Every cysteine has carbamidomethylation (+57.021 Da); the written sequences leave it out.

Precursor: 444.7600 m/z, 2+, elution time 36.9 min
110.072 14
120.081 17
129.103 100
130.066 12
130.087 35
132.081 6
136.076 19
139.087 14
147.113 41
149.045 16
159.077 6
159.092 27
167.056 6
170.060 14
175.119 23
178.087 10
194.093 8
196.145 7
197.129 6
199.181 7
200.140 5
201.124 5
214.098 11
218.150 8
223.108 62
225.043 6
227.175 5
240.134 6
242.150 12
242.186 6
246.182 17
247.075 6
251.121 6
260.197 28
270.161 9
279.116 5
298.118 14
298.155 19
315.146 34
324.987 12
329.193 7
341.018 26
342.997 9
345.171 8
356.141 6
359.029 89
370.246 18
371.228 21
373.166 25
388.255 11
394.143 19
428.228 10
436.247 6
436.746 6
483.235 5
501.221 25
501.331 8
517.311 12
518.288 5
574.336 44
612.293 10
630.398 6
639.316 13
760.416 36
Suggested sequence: KWWQIK
Certainty: almost certain, 99%
Mods: none
Precursor error: +4.1 ppm
Share of listed intensity explained: 38%
Organism: Homo sapiens
Observed mass: 887.505 Da
Order not shown by the fragments: none
Labelled peaks: 129.10 is y1-H2O+, 574.34 is y4+, 147.11 is y1+, 760.42 is y5+, 130.09 is y1-NH3+, 260.20 is y2+, 159.09 is immonium W, 371.23 is y3-NH3+, 298.16 is b2-NH3+, 370.25 is y3-H2O+, 388.26 is y3+, 612.29 is b4-NH3+, 428.23 is int WQI, 436.75 is parent-NH3++ M+1, 436.25 is parent-NH3++, 242.19 is y2-H2O+

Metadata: Sampled organism(s): Homo sapiens. Digest: trypsin. Fragmentation used: HCD.